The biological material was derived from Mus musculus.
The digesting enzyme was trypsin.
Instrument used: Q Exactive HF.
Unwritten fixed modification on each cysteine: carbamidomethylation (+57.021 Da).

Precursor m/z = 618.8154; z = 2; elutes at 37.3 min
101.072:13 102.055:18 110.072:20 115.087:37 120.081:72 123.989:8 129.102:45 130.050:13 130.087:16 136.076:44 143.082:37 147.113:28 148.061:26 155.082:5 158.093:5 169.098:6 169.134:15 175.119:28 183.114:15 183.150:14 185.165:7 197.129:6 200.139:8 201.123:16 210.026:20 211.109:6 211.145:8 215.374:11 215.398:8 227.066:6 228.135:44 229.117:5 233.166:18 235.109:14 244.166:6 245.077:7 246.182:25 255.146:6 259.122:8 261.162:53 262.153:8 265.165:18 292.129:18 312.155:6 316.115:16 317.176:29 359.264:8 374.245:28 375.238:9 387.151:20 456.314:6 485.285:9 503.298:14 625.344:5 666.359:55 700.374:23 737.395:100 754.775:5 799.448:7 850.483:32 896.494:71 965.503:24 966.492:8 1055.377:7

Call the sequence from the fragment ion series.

Precursor at m/z 618.8154 and 2+, hence neutral mass 1235.616 Da.

y ladder, read from the C-terminal end, beginning with water plus a proton (19.018):
y1 175.119: +156.101 = R
y2 262.153: +87.034 = S
y3 375.238: +113.085 = L/I
y4 503.298: +128.060 = Q
y5 666.359: +163.061 = Y
y6 737.395: +71.036 = A
y7 850.483: +113.088 = L/I
y8 965.503: +115.020 = D
Gap between the last y ion and the whole peptide (MH+): 271.12 = a gap, perhaps D + R

b ions: N-terminus first, starting mass one proton (1.007):
b2 143.082: +142.075 = possibly A + A
b4 387.151: +244.069 = a gap, perhaps D + E, or M(+15.99) + P

Joining the ladders at b 143.082 and y 965.503: 129.05 = E

So far the sequence reads <142.075>EDLAYQLSR, with masses in place of the unread parts. Each L may be isoleucine.

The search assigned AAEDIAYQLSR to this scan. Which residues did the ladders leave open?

The gap of 142.075 is AA, calculated 142.074.
Total: 1235.615 Da calculated, 1235.616 Da from the precursor.

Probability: 0.99
Annotated peaks:
101.072: immonium Q
102.055: immonium E
115.087: a2
136.076: immonium Y
143.082: b2
158.093: y1-NH3
175.119: y1
262.153: y2
316.115: internal-AED
375.238: y3
387.151: b4
485.285: y4-H2O
503.298: y4
666.359: y5
737.395: y6
850.483: y7
965.503: y8